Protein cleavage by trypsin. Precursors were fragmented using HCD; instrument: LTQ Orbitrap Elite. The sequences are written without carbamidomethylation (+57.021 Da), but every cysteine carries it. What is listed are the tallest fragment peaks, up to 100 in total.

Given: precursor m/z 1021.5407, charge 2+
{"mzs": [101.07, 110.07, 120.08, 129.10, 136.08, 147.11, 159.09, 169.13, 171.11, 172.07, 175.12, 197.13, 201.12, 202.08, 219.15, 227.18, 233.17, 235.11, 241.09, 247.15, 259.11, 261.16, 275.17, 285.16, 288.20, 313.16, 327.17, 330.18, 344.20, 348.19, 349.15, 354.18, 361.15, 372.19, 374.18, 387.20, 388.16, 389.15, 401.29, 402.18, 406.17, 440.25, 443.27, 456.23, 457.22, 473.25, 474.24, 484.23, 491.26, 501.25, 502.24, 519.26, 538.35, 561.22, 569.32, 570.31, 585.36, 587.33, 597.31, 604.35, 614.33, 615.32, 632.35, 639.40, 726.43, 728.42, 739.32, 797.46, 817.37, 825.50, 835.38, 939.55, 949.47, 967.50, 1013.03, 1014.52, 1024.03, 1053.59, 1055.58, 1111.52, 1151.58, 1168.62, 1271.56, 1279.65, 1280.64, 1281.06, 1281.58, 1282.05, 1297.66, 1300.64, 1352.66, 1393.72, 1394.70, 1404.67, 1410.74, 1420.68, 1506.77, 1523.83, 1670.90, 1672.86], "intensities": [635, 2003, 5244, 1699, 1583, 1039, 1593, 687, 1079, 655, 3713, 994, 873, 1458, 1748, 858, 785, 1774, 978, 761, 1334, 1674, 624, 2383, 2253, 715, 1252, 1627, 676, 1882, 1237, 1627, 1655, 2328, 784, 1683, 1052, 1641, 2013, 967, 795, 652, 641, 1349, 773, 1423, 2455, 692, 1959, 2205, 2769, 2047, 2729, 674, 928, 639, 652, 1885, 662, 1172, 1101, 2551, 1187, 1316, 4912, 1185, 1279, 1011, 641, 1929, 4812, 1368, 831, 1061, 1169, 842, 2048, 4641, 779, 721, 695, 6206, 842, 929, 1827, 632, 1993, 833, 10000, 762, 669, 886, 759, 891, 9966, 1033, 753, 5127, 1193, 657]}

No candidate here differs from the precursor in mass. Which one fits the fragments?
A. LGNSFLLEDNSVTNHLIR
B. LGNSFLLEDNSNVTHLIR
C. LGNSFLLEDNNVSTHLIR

Answer: C
Matched fragment ions of the b and y series: 16 for A, 17 for B and 19 for C.

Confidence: near certain, 99%
Matched peaks:
* 1297.66 = y11
* 1410.74 = y12
* 1168.62 = y10
* 120.08 = immonium F
* 1523.83 = y13
* 726.43 = y6
* 1053.59 = y9
* 175.12 = y1
* 502.24 = b5-NH3
* 538.35 = y4
* 615.32 = b6-NH3
* 285.16 = b3
* 372.19 = b4
* 288.20 = y2
* 501.25 = b5-H2O
* 519.26 = b5
* 401.29 = y3
* 110.07 = immonium H
* 491.26 = a5
* 825.50 = y7
* 348.19 = internal-SFL
* 1280.64 = y11-NH3
* 235.11 = internal-SF
* 261.16 = internal-FL
* 330.18 = internal-SFL-H2O
* 354.18 = b4-H2O
* 202.08 = internal-NS
* 939.55 = y8
* 259.11 = internal-GNS
* 639.40 = y5
* 349.15 = internal-NSF
* 1670.90 = y14
* 632.35 = b6
* 604.35 = a6
* 1013.03 = parent-NH3^2
* 614.33 = b6-H2O
* 171.11 = b2
* 241.09 = internal-GNS-H2O
* 1279.65 = y11-H2O
* 1393.72 = y12-NH3
* 227.18 = internal-LL
* 406.17 = internal-GNSF
* 233.17 = internal-FL-CO
* 1151.58 = y10-NH3
* 344.20 = a4
* 172.07 = internal-GN